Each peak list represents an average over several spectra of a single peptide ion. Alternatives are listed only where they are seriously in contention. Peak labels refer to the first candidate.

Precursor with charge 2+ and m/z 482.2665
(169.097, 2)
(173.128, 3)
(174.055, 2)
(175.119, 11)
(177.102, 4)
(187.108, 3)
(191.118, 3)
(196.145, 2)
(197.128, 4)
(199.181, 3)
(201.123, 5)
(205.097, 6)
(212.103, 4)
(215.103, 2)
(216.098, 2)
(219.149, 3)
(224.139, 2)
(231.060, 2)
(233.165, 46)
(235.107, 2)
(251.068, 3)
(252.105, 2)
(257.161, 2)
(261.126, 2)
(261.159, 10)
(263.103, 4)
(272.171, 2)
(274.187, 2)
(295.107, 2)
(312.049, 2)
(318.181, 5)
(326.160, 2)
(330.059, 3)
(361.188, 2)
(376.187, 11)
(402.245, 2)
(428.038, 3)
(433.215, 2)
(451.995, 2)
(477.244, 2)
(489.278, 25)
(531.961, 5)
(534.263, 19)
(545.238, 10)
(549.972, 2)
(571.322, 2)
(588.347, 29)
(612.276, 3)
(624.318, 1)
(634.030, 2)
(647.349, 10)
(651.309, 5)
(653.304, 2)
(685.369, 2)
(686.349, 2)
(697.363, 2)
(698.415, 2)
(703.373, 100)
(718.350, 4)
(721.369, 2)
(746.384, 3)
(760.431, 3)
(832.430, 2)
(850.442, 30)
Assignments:
169.10 int(VS-H2O)
175.12 y1
187.11 int(VS)
215.10 int(DV)
216.10 int(SQ)
233.17 a2
235.11 int(FD-CO)
257.16 y2-NH3
261.16 b2
263.10 int(FD)
274.19 y2
376.19 b3
402.25 y3
489.28 y4
571.32 y5-NH3
588.35 y5
685.37 y6-H2O
686.35 y6-NH3
703.37 y6
832.43 y7-H2O
850.44 y7
Peptide call: LFDVSQVR (99%)
Modified residues: none
Intensity explained: 66%
Bonds covered: 7 of 7
From protein: NAD(P)H dehydrogenase (quinone) (wrbA, P0A8G6)
Taxon: Escherichia coli

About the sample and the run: The specimen is from Escherichia coli. Fragmentation technique: HCD.